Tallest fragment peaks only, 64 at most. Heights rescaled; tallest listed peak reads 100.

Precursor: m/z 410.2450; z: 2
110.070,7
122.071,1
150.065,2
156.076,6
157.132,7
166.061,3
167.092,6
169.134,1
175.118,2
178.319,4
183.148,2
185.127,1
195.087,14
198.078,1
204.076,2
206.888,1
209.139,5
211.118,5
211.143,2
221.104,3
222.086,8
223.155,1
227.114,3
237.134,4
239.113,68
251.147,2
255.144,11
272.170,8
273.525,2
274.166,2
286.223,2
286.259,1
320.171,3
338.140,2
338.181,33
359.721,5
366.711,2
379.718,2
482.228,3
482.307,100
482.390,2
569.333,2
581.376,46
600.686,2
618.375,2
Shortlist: {"THVPIPR": 0.98}
PTMs: none
Chemical formula: C37H62N12O9
Intensity explained: 78%
Bonds covered: 5 of 6
Precursor neutral mass: 818.475 Da
Order not fixed by the main ion series: P4-I5
Assigned peaks:
y4 482.307
b2 239.113
y5 581.376
b3 338.181
y2-17 255.144
y2 272.170
immonium H 110.070
y6^2+ 359.721
a2 211.118
int. HV-28 209.139
int. HV 237.134
b2-18 221.104
b3-18 320.171
y1 175.118
int. PI-28 183.148
int. PI 211.143

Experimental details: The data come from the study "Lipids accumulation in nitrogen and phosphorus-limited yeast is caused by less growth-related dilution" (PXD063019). Species listed for the study: Yarrowia lipolytica and Rhodotorula toruloides. The sample: strain: IFO0880; material: cells; method: label-free data-dependent acquisition, Orbitrap Fusion Lumos. Enzyme used for proteolysis: trypsin. Precursors were fragmented using HCD.